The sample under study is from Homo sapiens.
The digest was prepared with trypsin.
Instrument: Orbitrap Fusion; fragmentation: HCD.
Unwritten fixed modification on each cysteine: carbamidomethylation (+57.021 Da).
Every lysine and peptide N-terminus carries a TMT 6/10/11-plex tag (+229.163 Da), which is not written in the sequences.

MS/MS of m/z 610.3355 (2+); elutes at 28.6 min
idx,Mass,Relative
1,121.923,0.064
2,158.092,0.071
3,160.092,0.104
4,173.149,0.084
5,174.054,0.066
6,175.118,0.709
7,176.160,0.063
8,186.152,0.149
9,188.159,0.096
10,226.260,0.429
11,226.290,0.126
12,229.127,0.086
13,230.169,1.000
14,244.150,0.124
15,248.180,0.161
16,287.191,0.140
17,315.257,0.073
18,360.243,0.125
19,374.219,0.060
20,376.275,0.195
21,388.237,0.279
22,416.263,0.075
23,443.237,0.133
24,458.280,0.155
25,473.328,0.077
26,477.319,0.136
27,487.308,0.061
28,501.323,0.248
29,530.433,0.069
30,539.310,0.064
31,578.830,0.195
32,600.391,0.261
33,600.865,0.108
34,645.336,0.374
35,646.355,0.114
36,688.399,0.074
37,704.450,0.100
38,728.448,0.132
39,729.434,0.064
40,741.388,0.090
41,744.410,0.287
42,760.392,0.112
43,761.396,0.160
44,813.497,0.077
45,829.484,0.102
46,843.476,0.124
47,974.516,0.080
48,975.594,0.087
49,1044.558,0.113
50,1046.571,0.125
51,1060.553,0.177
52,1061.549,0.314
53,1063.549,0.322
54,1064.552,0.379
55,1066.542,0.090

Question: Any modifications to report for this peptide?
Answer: Nope.

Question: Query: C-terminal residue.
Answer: R = arginine.

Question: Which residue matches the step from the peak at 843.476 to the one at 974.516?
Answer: With a residue mass of 131.040, methionine (M) matches the gap of 131.040.

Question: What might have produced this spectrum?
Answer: GSAEAVVMAR
Match confidence: 0.99

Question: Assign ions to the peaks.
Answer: 158.092 = y1-NH3 | 175.118 = y1 | 229.127 = y2-NH3 | 230.169 = tag ion | 287.191 = b1 | 374.219 = b2 | 645.336 = b5 | 744.410 = b6 | 843.476 = b7 | 974.516 = b8

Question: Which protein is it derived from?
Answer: NEDD4-binding protein 1 (N4BP1, O75113), residues 122 to 131.

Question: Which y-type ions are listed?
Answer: y1.

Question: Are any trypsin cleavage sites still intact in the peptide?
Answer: No missed cleavages.

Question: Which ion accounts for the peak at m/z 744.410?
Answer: You are looking at b6 at m/z 744.410, which corresponds to the first 6 residues (GSAEAV), charge 1+.